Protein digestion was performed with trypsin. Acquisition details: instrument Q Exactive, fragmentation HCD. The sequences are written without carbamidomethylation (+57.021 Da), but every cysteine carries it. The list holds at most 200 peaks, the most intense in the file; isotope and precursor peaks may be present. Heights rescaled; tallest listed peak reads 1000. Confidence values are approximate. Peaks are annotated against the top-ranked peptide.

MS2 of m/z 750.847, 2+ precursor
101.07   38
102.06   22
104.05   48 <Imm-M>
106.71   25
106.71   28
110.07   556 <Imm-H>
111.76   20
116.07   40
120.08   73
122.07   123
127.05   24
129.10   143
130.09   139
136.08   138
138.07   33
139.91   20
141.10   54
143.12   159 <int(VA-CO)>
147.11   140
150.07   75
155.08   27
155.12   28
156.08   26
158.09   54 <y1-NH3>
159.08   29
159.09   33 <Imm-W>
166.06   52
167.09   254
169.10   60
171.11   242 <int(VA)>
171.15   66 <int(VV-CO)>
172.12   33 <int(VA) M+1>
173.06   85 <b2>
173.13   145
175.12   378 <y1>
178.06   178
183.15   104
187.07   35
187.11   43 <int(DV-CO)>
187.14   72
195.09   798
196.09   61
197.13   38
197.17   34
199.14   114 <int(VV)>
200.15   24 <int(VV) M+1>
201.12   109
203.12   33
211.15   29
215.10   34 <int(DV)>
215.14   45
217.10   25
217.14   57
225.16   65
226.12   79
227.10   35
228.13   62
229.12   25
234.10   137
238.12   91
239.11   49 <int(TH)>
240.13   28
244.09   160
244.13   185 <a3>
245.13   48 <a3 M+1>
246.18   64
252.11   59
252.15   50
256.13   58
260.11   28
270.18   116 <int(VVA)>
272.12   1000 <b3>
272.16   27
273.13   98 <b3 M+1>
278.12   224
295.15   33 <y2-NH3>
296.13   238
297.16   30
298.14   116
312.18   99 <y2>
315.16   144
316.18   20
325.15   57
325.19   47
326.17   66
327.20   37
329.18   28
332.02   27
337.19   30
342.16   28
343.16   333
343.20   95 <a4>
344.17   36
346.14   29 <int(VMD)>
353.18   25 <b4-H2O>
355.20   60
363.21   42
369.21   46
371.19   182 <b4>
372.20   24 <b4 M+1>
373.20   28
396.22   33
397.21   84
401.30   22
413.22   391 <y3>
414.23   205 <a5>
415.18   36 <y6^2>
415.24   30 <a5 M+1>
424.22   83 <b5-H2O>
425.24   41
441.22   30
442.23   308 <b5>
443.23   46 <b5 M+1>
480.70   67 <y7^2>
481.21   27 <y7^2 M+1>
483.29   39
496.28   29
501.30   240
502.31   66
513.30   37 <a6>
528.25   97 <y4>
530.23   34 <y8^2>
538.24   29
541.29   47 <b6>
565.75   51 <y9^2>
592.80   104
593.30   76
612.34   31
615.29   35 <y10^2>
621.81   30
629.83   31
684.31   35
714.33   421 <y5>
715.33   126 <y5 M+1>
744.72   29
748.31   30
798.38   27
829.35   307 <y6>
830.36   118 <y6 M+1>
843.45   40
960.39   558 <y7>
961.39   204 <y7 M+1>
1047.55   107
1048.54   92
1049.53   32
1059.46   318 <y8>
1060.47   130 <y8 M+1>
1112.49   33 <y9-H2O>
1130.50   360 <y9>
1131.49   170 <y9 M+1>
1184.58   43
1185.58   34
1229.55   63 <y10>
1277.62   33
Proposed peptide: GDVVAVMDWDTHR [0.99]
Elemental formula: C64H97N19O21S
Matched intensity: 53%
Bonds covered: 11 of 12
Neutral mass: 1499.679 Da
Stretches of unproven order: G1-D2